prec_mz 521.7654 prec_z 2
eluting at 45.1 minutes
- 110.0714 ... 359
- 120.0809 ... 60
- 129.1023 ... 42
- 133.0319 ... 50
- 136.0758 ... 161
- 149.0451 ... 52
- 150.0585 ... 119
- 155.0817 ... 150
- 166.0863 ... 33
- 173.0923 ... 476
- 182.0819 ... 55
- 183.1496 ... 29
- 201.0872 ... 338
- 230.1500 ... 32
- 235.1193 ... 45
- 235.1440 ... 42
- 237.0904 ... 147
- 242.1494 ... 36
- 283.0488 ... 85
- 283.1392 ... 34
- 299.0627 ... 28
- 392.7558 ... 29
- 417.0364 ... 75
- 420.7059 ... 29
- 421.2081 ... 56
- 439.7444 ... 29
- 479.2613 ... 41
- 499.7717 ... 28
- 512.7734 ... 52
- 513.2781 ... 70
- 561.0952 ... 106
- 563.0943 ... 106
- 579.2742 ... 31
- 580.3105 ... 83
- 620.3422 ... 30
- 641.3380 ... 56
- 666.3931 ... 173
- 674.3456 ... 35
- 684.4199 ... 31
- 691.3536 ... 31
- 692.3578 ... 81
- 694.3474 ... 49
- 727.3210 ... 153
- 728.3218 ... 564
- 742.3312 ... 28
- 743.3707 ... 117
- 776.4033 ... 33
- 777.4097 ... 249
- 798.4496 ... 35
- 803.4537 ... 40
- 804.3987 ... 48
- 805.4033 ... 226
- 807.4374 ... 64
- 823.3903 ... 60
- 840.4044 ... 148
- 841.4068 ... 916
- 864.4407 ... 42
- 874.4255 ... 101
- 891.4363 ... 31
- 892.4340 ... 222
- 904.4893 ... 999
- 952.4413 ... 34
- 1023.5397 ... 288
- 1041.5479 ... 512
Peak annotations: Imm-F (120.0809); Imm-Y (136.0758); y1 (166.0863); a2 (173.0923); b2 (201.0872); y4 (479.2613); y5 (580.3105); b6-H2O (674.3456); b6 (692.3578); y6 (743.3707)
What it could be:
1. AEVYTKQGF	near certain
Modifications: none
Elemental formula: C48H71N11O15
From protein: C-1-tetrahydrofolate synthase, cytoplasmic (MTHFD1, P11586)
Protein positions: 849-857
Precursor neutral mass: 1041.516 Da
Stretches of unproven order: A1-E2, Q7-G8
Another precursor seems to contribute: AEIGRNYSM [z=2] - y1 (150.0585); y2 (237.0904); b6 (641.3380); y6 (727.3210); b7 (804.3987); y7 (840.4044); b8 (891.4363)

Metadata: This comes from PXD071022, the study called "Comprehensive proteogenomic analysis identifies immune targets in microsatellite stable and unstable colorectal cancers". Biological source: Homo sapiens. Experimental condition: material: primary tumor tissue (sigmoid colon); clinical group: colon adenocarcinoma; extract: HLA class I peptides (W6/32 immunoprecipitation). These are peptides measured without any protease digest. Note that the instrument was Orbitrap Ascend.